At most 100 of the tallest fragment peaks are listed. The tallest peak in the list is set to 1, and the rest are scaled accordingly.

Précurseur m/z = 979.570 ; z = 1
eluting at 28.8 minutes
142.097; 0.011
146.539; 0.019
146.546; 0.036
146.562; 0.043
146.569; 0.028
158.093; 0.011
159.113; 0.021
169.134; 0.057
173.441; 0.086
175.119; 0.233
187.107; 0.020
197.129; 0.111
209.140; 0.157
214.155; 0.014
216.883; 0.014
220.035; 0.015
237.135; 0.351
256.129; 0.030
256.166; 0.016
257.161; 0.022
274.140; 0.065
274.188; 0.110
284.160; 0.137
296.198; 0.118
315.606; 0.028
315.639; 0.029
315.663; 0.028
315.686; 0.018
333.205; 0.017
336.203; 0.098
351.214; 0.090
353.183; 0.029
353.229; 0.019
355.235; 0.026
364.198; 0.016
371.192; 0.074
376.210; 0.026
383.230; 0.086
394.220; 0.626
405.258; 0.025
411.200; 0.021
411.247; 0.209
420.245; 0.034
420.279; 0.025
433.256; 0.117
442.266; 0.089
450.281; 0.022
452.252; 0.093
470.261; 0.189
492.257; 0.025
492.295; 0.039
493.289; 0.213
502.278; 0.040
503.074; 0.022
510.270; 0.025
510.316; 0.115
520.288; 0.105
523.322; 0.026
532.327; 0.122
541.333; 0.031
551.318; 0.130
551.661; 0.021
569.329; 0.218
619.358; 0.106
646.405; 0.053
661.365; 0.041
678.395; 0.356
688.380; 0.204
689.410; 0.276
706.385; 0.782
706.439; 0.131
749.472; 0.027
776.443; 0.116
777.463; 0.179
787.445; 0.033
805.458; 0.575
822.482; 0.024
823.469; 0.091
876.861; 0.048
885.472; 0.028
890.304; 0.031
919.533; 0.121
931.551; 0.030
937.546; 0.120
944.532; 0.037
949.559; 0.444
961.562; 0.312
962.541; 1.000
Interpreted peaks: y1+ 175.12, y2+ 274.19, y3+ 411.25, y4+ 510.32, y6+ 706.44, b2+ 187.11, b3+ 274.14, b4+ 371.19, b5+ 470.26, b6+ 569.33, b7+ 706.39, b8+ 805.46, y4-NH3+ 493.29, y6-NH3+ 689.41, y7-NH3+ 776.44, b4-H2O+ 353.18, b5-H2O+ 452.25, b6-H2O+ 551.32, b7-H2O+ 688.38, b8-H2O+ 787.45, a2+ 159.11, a5+ 442.27, a6+ 541.33, a7+ 678.40, a8+ 777.46, precursor-H2O+ 961.56, precursor-NH3+ 962.54, internal-PV-CO 169.13, internal-PV 197.13, internal-VH-CO 209.14, internal-VH 237.14, internal-VSP 284.16, internal-PVV 296.20, internal-VVH 336.20, internal-VSPV 383.23, internal-PVVH 433.26, internal-PVVHV 532.33
Top hit: SVSPVVHVR
Chance of being right: 99%
Other possibilities: nothing close
Modifications: none | Explained intensity: 71% | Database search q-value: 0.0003 | Protein match: Heterogeneous nuclear ribonucleoprotein L-like (HNRNPLL, Q8WVV9) | Precursor neutral mass: 978.563 Da

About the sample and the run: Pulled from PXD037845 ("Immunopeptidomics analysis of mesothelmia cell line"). organism=Homo sapiens. Digestion enzyme: none used. Run on Orbitrap Fusion.